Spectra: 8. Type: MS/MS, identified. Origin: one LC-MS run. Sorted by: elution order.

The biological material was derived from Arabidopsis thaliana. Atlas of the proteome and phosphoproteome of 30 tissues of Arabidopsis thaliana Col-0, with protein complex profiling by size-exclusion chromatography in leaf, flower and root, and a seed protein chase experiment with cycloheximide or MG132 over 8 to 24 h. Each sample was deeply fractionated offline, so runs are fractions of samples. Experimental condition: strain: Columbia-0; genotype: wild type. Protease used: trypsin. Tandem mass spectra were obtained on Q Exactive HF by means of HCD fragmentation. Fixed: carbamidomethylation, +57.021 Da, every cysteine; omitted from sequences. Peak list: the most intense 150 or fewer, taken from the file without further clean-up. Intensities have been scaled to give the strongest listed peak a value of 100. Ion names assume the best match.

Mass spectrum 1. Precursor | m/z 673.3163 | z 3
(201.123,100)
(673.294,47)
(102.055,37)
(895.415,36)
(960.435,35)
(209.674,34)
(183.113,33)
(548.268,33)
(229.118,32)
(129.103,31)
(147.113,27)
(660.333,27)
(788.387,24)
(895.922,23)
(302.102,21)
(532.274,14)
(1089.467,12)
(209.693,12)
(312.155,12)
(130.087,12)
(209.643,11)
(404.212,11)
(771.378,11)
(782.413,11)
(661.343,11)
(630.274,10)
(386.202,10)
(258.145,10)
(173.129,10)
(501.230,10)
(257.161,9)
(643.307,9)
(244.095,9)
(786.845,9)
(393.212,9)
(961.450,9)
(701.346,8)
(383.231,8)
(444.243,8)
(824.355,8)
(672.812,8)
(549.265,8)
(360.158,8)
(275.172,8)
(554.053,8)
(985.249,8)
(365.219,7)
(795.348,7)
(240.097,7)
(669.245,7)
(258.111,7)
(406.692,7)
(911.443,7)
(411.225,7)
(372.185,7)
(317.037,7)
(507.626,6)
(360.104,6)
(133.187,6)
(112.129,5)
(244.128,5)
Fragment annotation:
m/z 147.113: y(1)
m/z 275.172: y(2)
m/z 404.212: y(3)
m/z 532.274: y(4)
m/z 660.333: y(5)
m/z 788.387: y(6)
m/z 960.435: y(8)
m/z 1089.467: y(9)
m/z 795.348: y(13) 2+
m/z 895.415: y(15) 2+
m/z 229.118: b(2)
m/z 129.103: y(1)-H2O
m/z 130.087: y(1)-NH3
m/z 257.161: y(2)-H2O
m/z 258.145: y(2)-NH3
m/z 386.202: y(3)-H2O
m/z 643.307: y(5)-NH3
m/z 786.845: y(13)-NH3 2+
m/z 312.155: b(3)-H2O
m/z 411.225: b(4)-H2O
m/z 782.413: b(7)-H2O
m/z 911.443: b(8)-H2O
m/z 549.265: b(10)-H2O 2+
m/z 102.055: a(1)
m/z 201.123: a(2)
m/z 240.097: int. QE-H2O
m/z 244.128: int. KD
m/z 258.111: int. QE
m/z 372.185: int. KDQ
m/z 444.243: int. TVKD
m/z 501.230: int. KDQE
m/z 895.922: y(15) 2+ M+1
Top candidate: EVTVKDQEEGDQQQEQK (secure)

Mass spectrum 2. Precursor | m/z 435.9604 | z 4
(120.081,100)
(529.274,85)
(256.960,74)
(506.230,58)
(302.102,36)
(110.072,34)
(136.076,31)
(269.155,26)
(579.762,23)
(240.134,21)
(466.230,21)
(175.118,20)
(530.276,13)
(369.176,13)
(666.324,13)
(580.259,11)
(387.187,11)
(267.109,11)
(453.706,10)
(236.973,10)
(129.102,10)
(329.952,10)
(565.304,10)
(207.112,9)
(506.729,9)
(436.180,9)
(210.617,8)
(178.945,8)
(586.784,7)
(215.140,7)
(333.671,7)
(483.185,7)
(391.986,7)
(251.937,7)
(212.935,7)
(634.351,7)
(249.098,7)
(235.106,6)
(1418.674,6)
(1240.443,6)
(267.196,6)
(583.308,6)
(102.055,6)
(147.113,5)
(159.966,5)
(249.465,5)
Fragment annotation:
m/z 175.118: y(1)
m/z 529.274: y(4)
m/z 666.324: y(5)
m/z 333.671: y(5) 2+
m/z 506.230: y(8) 2+
m/z 579.762: y(9) 2+
m/z 387.187: b(3)
m/z 583.308: b(5)
m/z 453.706: y(7)-H2O 2+
m/z 240.134: b(2)-H2O
m/z 369.176: b(3)-H2O
m/z 466.230: b(4)-H2O
m/z 565.304: b(5)-H2O
m/z 102.055: a(1)
m/z 207.112: int. FS-CO
m/z 235.106: int. FS
m/z 249.098: int. EH-H2O
m/z 267.109: int. EH
m/z 483.185: int. SEEH
m/z 110.072: imm(H)
m/z 120.081: imm(F)
m/z 506.729: y(8) 2+ M+1
m/z 530.276: y(4) M+1
m/z 580.259: y(9) 2+ M+1
Top candidate: EKEPVFSEEHPQER (probable)

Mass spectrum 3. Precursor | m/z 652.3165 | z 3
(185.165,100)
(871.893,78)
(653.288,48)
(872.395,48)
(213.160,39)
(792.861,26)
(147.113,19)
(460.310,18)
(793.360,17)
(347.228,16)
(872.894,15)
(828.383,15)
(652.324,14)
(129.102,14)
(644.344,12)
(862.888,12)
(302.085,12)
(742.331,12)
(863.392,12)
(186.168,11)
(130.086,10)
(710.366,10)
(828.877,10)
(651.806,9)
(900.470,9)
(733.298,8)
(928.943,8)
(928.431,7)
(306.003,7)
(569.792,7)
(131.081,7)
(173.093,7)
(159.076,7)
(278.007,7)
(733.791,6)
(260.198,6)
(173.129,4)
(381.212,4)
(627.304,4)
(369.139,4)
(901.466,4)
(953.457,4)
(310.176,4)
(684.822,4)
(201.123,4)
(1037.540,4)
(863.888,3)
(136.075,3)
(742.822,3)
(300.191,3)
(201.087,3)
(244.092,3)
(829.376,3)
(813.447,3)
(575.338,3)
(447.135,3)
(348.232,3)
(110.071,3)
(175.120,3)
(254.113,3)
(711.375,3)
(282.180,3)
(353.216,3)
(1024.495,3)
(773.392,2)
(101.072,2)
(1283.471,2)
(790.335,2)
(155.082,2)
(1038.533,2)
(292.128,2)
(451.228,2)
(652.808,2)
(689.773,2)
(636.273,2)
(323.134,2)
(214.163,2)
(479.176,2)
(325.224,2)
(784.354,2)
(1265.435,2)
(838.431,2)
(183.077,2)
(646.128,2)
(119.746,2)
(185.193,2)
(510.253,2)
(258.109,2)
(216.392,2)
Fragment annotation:
m/z 147.113: y(1)
m/z 260.198: y(2)
m/z 347.228: y(3)
m/z 460.310: y(4)
m/z 575.338: y(5)
m/z 813.447: y(7)
m/z 900.470: y(8)
m/z 1037.540: y(9)
m/z 569.792: y(10) 2+
m/z 627.304: y(11) 2+
m/z 684.822: y(12) 2+
m/z 742.331: y(13) 2+
m/z 792.861: y(14) 2+
m/z 828.383: y(15) 2+
m/z 871.893: y(16) 2+
m/z 928.431: y(17) 2+
m/z 213.160: b(2)
m/z 300.191: b(3)
m/z 129.102: y(1)-H2O
m/z 130.086: y(1)-NH3
m/z 784.354: y(14)-NH3 2+
m/z 862.888: y(16)-H2O 2+
m/z 282.180: b(3)-H2O
m/z 353.216: b(4)-H2O
m/z 185.165: a(2)
m/z 131.081: int. SA-CO
m/z 155.082: int. AT-H2O
m/z 159.076: int. SA
m/z 173.093: int. AT
m/z 173.129: int. LS-CO
m/z 201.123: int. LS
m/z 447.135: int. TDDD
m/z 110.071: imm(H)
m/z 186.168: a(2) M+1
m/z 214.163: b(2) M+1
m/z 348.232: y(3) M+1
m/z 793.360: y(14) 2+ M+1
m/z 863.392: y(16)-H2O 2+ M+1
m/z 863.888: y(16)-H2O 2+ M+2
m/z 872.395: y(16) 2+ M+1
m/z 872.894: y(16) 2+ M+2
m/z 901.466: y(8) M+1
Top candidate: VLSATDDDTHSHTDISIK (secure)

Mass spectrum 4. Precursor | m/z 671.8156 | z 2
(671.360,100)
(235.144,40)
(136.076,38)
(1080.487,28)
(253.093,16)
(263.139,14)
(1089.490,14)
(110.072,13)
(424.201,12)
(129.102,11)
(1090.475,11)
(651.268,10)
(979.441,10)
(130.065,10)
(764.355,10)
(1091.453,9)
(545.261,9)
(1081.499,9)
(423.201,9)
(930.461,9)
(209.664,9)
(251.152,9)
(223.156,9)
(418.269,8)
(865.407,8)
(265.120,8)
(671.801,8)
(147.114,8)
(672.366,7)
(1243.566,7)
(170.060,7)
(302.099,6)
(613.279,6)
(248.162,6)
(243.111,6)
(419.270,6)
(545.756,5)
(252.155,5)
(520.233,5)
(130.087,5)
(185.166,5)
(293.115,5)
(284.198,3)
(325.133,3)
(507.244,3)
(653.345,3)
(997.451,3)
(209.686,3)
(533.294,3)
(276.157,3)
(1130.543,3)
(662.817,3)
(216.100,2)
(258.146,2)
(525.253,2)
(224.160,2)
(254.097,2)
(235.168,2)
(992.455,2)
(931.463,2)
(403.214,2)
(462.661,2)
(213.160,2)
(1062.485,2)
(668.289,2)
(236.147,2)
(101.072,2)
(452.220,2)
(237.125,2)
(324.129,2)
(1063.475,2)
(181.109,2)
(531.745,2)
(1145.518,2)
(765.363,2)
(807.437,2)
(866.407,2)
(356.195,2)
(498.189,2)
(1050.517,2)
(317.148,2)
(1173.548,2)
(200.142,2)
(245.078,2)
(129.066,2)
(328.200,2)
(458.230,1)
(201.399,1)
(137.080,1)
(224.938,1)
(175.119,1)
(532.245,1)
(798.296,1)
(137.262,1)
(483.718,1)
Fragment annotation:
m/z 147.114: y(1)
m/z 276.157: y(2)
m/z 520.233: y(4)
m/z 651.268: y(5)
m/z 764.355: y(6)
m/z 865.407: y(7)
m/z 979.441: y(8)
m/z 1080.487: y(9)
m/z 1243.566: y(10)
m/z 263.139: b(2)
m/z 129.102: y(1)-H2O
m/z 130.087: y(1)-NH3
m/z 258.146: y(2)-H2O
m/z 424.201: y(7)-H2O 2+
m/z 1062.485: y(9)-H2O
m/z 1063.475: y(9)-NH3
m/z 531.745: y(9)-H2O 2+
m/z 613.279: y(10)-H2O 2+
m/z 235.144: a(2)
m/z 662.817: precursor-H2O 2+
m/z 216.100: int. TN
m/z 237.125: int. YT-CO
m/z 245.078: int. DE
m/z 265.120: int. YT
m/z 317.148: int. TNT
m/z 136.076: imm(Y)
m/z 137.080: imm(Y) M+1
m/z 236.147: a(2) M+1
m/z 532.245: y(9)-H2O 2+ M+1
m/z 765.363: y(6) M+1
m/z 866.407: y(7) M+1
m/z 1081.499: y(9) M+1
Top candidate: VYTNTLMDEEK (secure)

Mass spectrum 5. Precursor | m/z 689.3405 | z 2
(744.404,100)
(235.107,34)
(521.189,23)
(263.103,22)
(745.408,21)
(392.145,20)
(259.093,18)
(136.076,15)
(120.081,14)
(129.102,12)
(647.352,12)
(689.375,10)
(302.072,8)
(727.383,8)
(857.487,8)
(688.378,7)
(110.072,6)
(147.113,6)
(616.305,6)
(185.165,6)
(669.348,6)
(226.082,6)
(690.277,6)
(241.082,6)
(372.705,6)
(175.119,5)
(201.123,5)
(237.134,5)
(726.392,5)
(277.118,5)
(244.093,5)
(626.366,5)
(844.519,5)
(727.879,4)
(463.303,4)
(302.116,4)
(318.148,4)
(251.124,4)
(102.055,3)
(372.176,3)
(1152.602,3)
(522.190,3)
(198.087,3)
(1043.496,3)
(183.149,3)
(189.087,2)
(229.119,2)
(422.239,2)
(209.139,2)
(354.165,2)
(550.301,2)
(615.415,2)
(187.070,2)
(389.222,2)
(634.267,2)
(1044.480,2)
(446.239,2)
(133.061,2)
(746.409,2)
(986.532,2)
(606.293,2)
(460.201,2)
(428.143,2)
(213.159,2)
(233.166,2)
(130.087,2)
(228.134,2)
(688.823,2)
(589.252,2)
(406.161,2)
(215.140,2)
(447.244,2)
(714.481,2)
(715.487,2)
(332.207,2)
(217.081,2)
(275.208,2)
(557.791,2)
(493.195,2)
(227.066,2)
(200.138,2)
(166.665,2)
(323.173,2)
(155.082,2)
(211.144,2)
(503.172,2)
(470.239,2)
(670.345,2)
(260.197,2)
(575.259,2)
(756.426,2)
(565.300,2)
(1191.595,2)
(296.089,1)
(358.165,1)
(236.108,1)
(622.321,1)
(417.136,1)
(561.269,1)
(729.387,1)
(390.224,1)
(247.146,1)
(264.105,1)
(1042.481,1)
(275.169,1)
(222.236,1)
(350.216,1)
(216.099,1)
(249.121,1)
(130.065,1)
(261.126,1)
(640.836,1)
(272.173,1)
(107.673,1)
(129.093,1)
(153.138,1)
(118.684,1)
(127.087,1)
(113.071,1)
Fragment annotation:
m/z 147.113: y(1)
m/z 275.169: y(2)
m/z 422.239: y(3)
m/z 550.301: y(5)
m/z 647.352: y(6)
m/z 744.404: y(7)
m/z 372.705: y(7) 2+
m/z 857.487: y(8)
m/z 986.532: y(9)
m/z 263.103: b(2)
m/z 392.145: b(3)
m/z 521.189: b(4)
m/z 634.267: b(5)
m/z 129.102: y(1)-H2O
m/z 130.087: y(1)-NH3
m/z 727.383: y(7)-NH3
m/z 503.172: b(4)-H2O
m/z 235.107: a(2)
m/z 493.195: a(4)
m/z 127.087: int. PG-CO
m/z 155.082: int. PG
m/z 183.149: int. LP-CO
m/z 211.144: int. LP
m/z 241.082: int. EE-H2O
m/z 259.093: int. EE
m/z 277.118: int. FE
m/z 323.173: int. PPGA
m/z 354.165: int. EEL-H2O
m/z 372.176: int. EEL
m/z 406.161: int. FEE
m/z 470.239: int. PPGAF
m/z 102.055: imm(E)
m/z 120.081: imm(F)
m/z 236.108: a(2) M+1
m/z 264.105: b(2) M+1
m/z 522.190: b(4) M+1
m/z 745.408: y(7) M+1
m/z 746.409: y(7) M+2
Top candidate: DFEELPPGAFQK (secure)

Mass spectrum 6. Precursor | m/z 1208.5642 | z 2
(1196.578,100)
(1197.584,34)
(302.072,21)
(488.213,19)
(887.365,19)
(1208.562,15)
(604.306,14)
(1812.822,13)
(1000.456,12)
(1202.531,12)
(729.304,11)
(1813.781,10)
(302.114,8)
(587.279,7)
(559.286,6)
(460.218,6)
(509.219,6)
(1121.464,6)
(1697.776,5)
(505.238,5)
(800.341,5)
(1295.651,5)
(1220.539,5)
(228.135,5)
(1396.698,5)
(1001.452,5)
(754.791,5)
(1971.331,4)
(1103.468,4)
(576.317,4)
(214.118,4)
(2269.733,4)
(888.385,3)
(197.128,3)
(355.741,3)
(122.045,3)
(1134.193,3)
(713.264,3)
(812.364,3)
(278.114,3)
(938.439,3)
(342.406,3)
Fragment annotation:
m/z 509.219: y(4)
m/z 729.304: y(6)
m/z 800.341: y(7)
m/z 887.365: y(8)
m/z 1000.456: y(9)
m/z 1196.578: y(11)
m/z 1295.651: y(12)
m/z 1396.698: y(13)
m/z 1697.776: y(16)
m/z 1812.822: y(17)
m/z 228.135: b(3)
m/z 505.238: b(5)
m/z 604.306: b(6)
m/z 1121.464: b(11)
m/z 1220.539: b(12)
m/z 812.364: y(15)-NH3 2+
m/z 488.213: b(5)-NH3
m/z 587.279: b(6)-NH3
m/z 1103.468: b(11)-H2O
m/z 1202.531: b(12)-H2O
m/z 576.317: a(6)
m/z 1208.562: precursor 2+
m/z 197.128: int. VP
m/z 214.118: int. NV
m/z 278.114: int. YN
m/z 1001.452: y(9) M+1
m/z 1197.584: y(11) M+1
Top candidate: AGVYNVDGDETVPVLSAGYMCAK (secure)

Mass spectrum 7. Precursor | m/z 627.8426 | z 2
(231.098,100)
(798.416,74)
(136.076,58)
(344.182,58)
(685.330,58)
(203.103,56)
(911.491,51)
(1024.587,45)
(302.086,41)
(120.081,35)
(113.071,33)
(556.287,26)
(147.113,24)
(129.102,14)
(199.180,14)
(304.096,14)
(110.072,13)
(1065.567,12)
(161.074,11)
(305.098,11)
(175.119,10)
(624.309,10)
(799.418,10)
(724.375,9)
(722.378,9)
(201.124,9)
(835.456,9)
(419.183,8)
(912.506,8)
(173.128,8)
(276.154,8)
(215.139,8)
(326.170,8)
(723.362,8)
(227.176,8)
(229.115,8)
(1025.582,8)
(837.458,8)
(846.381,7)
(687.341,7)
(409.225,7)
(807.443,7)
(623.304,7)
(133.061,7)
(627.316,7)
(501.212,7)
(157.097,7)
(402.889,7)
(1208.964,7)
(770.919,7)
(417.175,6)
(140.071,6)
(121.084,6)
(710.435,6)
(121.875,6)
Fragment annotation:
m/z 175.119: y(1)
m/z 556.287: y(4)
m/z 685.330: y(5)
m/z 798.416: y(6)
m/z 911.491: y(7)
m/z 1024.587: y(8)
m/z 231.098: b(2)
m/z 344.182: b(3)
m/z 326.170: b(3)-H2O
m/z 203.103: a(2)
m/z 199.180: int. LL-CO
m/z 227.176: int. LL
m/z 120.081: imm(F)
m/z 136.076: imm(Y)
m/z 121.084: imm(F) M+1
m/z 799.418: y(6) M+1
m/z 1025.582: y(8) M+1
Top candidate: TELLLEFAYR (secure)

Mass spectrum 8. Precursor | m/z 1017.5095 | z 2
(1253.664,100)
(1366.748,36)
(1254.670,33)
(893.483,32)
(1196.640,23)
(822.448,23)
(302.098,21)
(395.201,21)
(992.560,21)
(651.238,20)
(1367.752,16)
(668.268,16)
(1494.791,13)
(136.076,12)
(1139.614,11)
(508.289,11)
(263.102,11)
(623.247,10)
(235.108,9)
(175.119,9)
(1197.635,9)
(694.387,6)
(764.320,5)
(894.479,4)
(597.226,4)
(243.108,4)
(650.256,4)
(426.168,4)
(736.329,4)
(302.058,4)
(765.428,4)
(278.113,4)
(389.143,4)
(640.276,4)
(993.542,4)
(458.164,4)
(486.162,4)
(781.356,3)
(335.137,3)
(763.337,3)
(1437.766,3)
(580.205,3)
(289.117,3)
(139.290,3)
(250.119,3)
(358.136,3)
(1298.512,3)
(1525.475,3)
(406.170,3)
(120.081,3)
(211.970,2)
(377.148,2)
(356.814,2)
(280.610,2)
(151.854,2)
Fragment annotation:
m/z 175.119: y(1)
m/z 395.201: y(3)
m/z 508.289: y(4)
m/z 694.387: y(6)
m/z 765.428: y(7)
m/z 822.448: y(8)
m/z 893.483: y(9)
m/z 992.560: y(10)
m/z 1139.614: y(11)
m/z 1196.640: y(12)
m/z 1253.664: y(13)
m/z 1366.748: y(14)
m/z 1437.766: y(15)
m/z 1494.791: y(16)
m/z 263.102: b(2)
m/z 426.168: b(3)
m/z 597.226: b(5)
m/z 668.268: b(6)
m/z 781.356: b(7)
m/z 580.205: b(5)-NH3
m/z 650.256: b(6)-H2O
m/z 651.238: b(6)-NH3
m/z 763.337: b(7)-H2O
m/z 764.320: b(7)-NH3
m/z 235.108: a(2)
m/z 640.276: a(6)
m/z 243.108: int. NGA
m/z 250.119: int. YN-CO
m/z 278.113: int. YN
m/z 335.137: int. YNG
m/z 406.170: int. YNGA
m/z 120.081: imm(F)
m/z 136.076: imm(Y)
m/z 894.479: y(9) M+1
m/z 1197.635: y(12) M+1
m/z 1254.670: y(13) M+1
m/z 1367.752: y(14) M+1
Top candidate: DFYNGAIGGFVAGASVLGYR (secure)